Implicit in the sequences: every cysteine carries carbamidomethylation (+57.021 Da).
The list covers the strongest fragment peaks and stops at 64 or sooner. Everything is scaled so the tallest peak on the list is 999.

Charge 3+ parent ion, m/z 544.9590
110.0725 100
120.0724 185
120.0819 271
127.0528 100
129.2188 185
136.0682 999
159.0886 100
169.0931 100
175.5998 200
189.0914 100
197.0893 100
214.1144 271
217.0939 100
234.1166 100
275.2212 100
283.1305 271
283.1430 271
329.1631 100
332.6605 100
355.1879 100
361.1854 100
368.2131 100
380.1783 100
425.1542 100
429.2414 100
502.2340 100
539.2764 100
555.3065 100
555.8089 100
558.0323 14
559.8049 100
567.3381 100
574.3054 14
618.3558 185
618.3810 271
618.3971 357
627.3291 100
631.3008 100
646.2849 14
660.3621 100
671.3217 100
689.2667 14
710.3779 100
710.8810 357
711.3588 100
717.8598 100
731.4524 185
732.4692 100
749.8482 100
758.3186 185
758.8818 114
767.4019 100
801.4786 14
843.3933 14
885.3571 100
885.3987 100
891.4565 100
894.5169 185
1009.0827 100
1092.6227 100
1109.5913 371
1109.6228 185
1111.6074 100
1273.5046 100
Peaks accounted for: 618.38 is y5 | 731.45 is y6 +L | 894.52 is y7 +Y | 1109.62 is y9 +TN | 555.31 is y9^2 | 710.38 is y11^2 +FY | 767.40 is y12^2 +N | 214.11 is b2 +VN | 361.19 is b3 +F | 1092.62 is y9-NH3 | 758.88 is y12-NH3^2 | 197.09 is b2-NH3 | 885.36 is b7-NH3 | 539.28 is precursor-NH3^3 | 120.08 is imm F | 555.81 is y9^2 13C
Suggested sequence: VNFYTNYLTELKK 99%
Formula: C77H117N17O22
Explained intensity: 26%
Cleavages seen: 7 of 12

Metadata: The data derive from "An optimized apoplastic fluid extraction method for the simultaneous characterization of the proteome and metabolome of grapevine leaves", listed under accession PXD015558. In terms of species, the sample is from Vitis vinifera. Sample conditions: material: leaf apoplastic fluid; extract: apoplastic proteins, methanol/ammonium acetate precipitated, in-gel trypsin digest. The protein sample was treated with trypsin for digestion. For these measurements the instrument was TripleTOF 6600.